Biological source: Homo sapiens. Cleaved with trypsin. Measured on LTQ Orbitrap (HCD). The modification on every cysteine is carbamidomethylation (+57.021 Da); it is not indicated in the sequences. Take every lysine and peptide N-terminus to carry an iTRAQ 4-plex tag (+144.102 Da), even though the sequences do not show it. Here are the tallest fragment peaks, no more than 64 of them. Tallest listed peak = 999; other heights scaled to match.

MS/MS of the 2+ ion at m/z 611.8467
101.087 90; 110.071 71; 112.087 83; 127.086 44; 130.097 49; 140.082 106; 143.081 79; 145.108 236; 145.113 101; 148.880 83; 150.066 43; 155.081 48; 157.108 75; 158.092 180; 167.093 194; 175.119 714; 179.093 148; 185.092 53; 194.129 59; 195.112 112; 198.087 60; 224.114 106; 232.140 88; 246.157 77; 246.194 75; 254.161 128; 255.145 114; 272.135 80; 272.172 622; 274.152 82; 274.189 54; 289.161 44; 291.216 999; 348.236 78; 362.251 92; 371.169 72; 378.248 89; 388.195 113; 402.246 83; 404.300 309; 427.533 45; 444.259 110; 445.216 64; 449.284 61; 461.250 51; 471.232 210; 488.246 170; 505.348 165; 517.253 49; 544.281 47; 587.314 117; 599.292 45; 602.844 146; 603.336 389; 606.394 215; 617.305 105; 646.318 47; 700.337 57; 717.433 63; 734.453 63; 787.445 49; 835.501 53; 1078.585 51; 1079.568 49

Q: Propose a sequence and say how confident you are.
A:
1. ENTQTTIK (prob. 99%)

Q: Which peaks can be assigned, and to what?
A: 145.108 whole tag; 246.157 a1; 274.152 b1; 274.189 y1-NH3; 291.216 y1; 371.169 b2-NH3; 388.195 b2; 404.300 y2; 461.250 a3; 471.232 b3-H2O; 505.348 y3; 599.292 b4-H2O; 602.844 precursor-H2O²⁺; 603.336 precursor-NH3²⁺; 606.394 y4; 617.305 b4; 700.337 b5-H2O; 717.433 y5-NH3; 734.453 y5; 835.501 y6

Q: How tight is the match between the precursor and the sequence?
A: Referenced to the computed m/z of 611.8477, the error is -1.6 ppm.